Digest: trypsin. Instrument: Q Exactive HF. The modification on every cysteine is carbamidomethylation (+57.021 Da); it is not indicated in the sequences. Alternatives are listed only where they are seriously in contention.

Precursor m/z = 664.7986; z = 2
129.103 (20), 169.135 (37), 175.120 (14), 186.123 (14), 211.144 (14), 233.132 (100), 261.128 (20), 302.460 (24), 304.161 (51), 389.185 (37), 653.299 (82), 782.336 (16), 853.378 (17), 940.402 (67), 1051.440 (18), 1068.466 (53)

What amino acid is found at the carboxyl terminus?
Arginine (R)

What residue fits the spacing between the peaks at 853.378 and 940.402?
Here the gap is 87.024, a match for serine (S) with its residue mass of 87.032.

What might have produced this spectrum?
- M(+15.99)IQSAEPHDER, 99%

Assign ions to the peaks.
175.120 → y1
233.132 → a2
261.128 → b2
304.161 → y2
389.185 → b3
653.299 → y5
782.336 → y6
853.378 → y7
940.402 → y8
1051.440 → y9-17
1068.466 → y9

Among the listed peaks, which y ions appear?
y1, y2, y5, y6, y7, y8 and y9.